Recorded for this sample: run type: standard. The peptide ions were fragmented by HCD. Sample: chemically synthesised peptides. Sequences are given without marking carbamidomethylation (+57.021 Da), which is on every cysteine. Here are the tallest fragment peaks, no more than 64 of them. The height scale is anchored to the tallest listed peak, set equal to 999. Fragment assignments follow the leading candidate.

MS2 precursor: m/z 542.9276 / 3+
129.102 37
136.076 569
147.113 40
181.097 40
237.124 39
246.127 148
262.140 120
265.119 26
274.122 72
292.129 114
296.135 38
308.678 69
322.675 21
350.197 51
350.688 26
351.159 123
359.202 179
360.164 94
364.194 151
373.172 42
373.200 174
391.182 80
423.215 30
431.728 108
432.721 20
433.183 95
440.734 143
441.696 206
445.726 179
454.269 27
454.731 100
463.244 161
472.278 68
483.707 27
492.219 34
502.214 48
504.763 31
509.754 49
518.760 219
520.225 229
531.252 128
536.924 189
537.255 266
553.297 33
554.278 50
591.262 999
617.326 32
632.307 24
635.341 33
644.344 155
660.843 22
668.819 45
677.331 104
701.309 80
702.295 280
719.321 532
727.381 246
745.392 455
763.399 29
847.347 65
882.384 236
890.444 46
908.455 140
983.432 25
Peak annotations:
- y_1 +K, 147.113
- y_2 +D, 262.140
- y_3 +E, 391.182
- y_4 +E, 520.225
- y_5 +A, 591.262
- y_5²⁺, 296.135
- y_6 +Q, 719.321
- y_6²⁺, 360.164
- y_7 +Y, 882.384
- y_7²⁺, 441.696
- y_8 +T, 983.432
- y_8²⁺, 492.219
- y_11²⁺ +KEL, 677.331
- b_2 +CI, 274.122
- b_5 +KEL, 644.344
- b_5²⁺, 322.675
- b_6 +T, 745.392
- b_6²⁺, 373.200
- b_7 +Y, 908.455
- b_7²⁺, 454.731
- b_8²⁺ +Q, 518.760
- b_9²⁺ +A, 554.278
- y_1-H2O, 129.102
- y_3-H2O, 373.172
- y_4-H2O, 502.214
- y_6-H2O, 701.309
- y_6-NH3, 702.295
- y_6-H2O²⁺, 351.159
- y_7-NH3²⁺, 433.183
- y_8-NH3²⁺, 483.707
- y_11-NH3²⁺, 668.819
- b_6-H2O, 727.381
- b_6-H2O²⁺, 364.194
- b_7-H2O, 890.444
- b_7-H2O²⁺, 445.726
- b_8-H2O²⁺, 509.754
- a_2, 246.127
- precursor-H2O³⁺, 536.924
- precursor-NH3³⁺, 537.255
- internal TY-CO, 237.124
- internal TY, 265.119
- internal YQ, 292.129
- internal KELT, 472.278
- imm(Y), 136.076
Candidate sequences:
* CIKELTYQAEEDK, probability 0.99
Monoisotopic mass: 1625.7607 Da
Mass error: +0.2 ppm
Cleavages seen: 9 of 12
Precursor neutral mass: 1625.761 Da